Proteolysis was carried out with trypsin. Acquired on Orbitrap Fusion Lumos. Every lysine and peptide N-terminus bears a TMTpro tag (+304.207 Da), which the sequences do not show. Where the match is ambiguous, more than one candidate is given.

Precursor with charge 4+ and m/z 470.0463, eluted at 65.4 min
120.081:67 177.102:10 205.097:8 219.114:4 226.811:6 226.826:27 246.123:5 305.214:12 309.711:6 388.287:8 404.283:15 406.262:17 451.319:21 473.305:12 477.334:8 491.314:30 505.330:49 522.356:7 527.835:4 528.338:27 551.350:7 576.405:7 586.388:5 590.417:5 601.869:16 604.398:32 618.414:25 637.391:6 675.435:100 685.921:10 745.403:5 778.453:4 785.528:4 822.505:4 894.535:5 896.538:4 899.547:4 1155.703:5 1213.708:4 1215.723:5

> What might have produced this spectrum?
VSLAFDGKK [99%]

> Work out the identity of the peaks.
120.081  Imm-F
219.114  int. AF
305.214  cleaved tag
404.283  b1
451.319  y1
473.305  b2-H2O
491.314  b2
528.338  y4(2+)
576.405  a3
586.388  b3-H2O
601.869  y5(2+)
604.398  b3
637.391  y6(2+)
675.435  b4
822.505  b5

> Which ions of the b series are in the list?
b1, b2, b3, b4 and b5.